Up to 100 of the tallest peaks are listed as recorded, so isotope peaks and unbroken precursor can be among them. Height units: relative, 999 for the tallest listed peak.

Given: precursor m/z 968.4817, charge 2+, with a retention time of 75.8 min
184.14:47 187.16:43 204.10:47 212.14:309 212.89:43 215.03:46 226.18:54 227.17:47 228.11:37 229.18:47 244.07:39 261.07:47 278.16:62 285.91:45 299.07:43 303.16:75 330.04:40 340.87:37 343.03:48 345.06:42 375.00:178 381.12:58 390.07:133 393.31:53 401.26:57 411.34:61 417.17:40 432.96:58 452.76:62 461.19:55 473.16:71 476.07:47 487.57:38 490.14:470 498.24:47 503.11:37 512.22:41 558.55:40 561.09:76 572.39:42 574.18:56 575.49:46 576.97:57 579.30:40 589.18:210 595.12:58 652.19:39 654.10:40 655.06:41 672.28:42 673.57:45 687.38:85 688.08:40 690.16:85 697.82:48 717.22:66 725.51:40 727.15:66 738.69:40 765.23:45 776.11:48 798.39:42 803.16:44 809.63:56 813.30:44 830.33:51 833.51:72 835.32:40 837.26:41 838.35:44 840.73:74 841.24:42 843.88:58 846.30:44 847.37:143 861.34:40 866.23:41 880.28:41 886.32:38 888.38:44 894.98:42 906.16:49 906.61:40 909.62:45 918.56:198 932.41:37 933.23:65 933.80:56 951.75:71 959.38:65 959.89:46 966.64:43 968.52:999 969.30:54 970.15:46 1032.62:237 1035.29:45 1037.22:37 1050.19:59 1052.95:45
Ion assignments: 303.16 y2+, 390.07 y3+, 503.11 y4+, 574.18 y5+, 687.38 y6+, 847.37 y7+, 918.56 y8+, 1032.62 y9+, 212.14 b2+, 375.00 b3+, 490.14 b4+, 589.18 b5+, 690.16 b6+, 803.16 b7+, 473.16 b4-NH3+, 672.28 b6-H2O+, 886.32 b8-H2O+, 184.14 a2+, 959.38 prec-H2O++
Best hit: PNYDVTLTNAC(cam)IALSQR
Match confidence: secure
Competing matches: none found
Formula: C82H134N24O28S
Explained intensity: 34%
Bonds covered: 14 of 16
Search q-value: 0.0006
From protein: Leukotriene A-4 hydrolase (Lta4h, P24527)
Position in protein: 459-475

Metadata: organism=Mus musculus. The study asks which proteins the TP53 target E3 ubiquitin ligase RNF144B controls during suppression of transformation. Oncogene-expressing (E1A and HRas G12V) mouse embryonic fibroblasts carrying a control shRNA against Renilla luciferase or an shRNA against Rnf144b were compared by label-free steady-state proteomics in three biological replicates each. Sample conditions: material: oncogene-expressing (E1A, HRas G12V) mouse embryonic fibroblasts; genotype: control shRNA (Renilla); medium: DMEM with 10% FBS. The peptides result from digestion with trypsin. Instrument = Orbitrap Eclipse; fragmentation = HCD. Low-resolution MS/MS; allow 0.5 m/z on fragment masses.